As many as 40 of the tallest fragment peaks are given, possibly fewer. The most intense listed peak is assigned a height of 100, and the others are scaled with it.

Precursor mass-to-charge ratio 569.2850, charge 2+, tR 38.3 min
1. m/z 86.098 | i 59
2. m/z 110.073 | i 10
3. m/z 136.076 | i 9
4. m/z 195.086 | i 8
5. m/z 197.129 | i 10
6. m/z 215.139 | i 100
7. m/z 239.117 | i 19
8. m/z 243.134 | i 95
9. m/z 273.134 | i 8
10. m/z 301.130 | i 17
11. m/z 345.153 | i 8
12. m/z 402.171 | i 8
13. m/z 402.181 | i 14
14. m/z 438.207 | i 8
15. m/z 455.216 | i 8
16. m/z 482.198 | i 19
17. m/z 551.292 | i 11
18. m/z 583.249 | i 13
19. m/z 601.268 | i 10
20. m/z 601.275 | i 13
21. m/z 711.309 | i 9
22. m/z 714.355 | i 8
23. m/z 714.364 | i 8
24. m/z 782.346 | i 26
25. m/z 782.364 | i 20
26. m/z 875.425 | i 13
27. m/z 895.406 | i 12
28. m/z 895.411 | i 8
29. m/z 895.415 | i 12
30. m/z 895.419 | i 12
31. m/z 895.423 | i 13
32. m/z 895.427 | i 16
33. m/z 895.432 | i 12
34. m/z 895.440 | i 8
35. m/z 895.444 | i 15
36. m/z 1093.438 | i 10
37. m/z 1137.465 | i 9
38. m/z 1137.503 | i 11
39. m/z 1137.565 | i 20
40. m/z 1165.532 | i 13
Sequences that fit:
1. LEIAQTHYY, firm, 99%
Mods: none
Elemental formula: C53H76N12O16
Calculated mass: 1136.5502 Da
Matched intensity: 55%
Backbone bonds with an ion: 5 of 8
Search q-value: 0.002
From protein: MAP kinase-activating death domain protein (MADD, Q8WXG6)
Location: 1041-1049
Taxon: Homo sapiens
Order taken from the database: L1-E2, H7-Y9
Explained peaks: y3 at 482.198, y4 at 583.249, y5 at 711.309, y6 at 782.346, y7 at 895.432, b2 at 243.134, a2 at 215.139, internal-HY-CO at 273.134, internal-HY at 301.130, internal-AQTH at 438.207, imm L/I at 86.098, imm H at 110.073, imm Y at 136.076

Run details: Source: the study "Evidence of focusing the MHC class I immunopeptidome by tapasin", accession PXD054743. The sample is from Homo sapiens. The study asks whether the peptide-editing chaperone tapasin focuses the MHC class I peptide repertoire toward high-affinity ligands. MHC class I peptides were eluted from 721.220 cells engineered to express tapasin and one of three closely related allomorphs: HLA-B*44:02 (tapasin dependent), HLA-B*44:05 (tapasin independent) or HLA-B*44:05 W147A (tapasin dependent). The peptides of each line were fractionated into pools and analysed by mass spectrometry. Conditions of this sample: strain: LCL 721.220; material: B-lymphoblast cell line; genotype: HLA-B*44:02 with tapasin; extract: MHC class I immunoaffinity purified peptides, acid eluted; fraction: 5. The samples were not digested with a protease. Spectrometer: TripleTOF 5600.